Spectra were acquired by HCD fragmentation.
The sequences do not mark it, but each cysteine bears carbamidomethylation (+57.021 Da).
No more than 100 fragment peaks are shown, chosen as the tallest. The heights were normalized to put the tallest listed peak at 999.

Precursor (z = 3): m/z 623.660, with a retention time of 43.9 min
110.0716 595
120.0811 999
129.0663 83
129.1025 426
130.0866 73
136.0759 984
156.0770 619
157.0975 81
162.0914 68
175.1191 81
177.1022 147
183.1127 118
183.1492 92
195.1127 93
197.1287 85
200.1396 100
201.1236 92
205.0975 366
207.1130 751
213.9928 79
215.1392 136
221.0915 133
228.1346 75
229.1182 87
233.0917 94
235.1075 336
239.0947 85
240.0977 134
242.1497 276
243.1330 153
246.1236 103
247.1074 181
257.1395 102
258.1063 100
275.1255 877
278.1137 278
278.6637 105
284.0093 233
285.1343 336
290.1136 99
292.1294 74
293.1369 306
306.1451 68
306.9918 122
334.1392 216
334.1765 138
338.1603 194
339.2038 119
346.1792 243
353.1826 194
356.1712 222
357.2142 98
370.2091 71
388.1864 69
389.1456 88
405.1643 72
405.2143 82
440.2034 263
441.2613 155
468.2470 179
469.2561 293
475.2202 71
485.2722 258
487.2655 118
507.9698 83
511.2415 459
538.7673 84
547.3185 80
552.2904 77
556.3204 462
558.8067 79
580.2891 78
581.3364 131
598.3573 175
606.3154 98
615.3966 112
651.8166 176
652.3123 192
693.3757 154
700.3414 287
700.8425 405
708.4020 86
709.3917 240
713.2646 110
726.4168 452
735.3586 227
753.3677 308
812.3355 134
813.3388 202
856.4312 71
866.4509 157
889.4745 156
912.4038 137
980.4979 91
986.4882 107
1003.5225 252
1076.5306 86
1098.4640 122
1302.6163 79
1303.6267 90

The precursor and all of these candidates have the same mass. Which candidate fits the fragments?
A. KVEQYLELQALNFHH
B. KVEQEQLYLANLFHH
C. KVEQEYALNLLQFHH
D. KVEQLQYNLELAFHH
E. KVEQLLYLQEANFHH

Answer: D

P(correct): 99%
Annotated peaks: 110.0716 is immonium H | 120.0811 is immonium F | 136.0759 is immonium Y | 156.0770 is y1 | 275.1255 is y2-H2O | 293.1369 is y2 | 339.2038 is b3-H2O | 356.1712 is AFH internal | 357.2142 is b3 | 370.2091 is QLQ internal | 405.2143 is LQY internal | 440.2034 is y3 | 468.2470 is b4-NH3 | 469.2561 is LAFH internal | 485.2722 is b4 | 511.2415 is y4 | 558.8067 is b9 2+ | 581.3364 is b5-NH3 | 598.3573 is b5 | 708.4020 is b6-H2O | 709.3917 is b6-NH3 | 726.4168 is b6 | 735.3586 is y6-H2O | 753.3677 is y6 | 866.4509 is y7 | 889.4745 is b7 | 980.4979 is y8 | 986.4882 is b8-NH3 | 1003.5225 is b8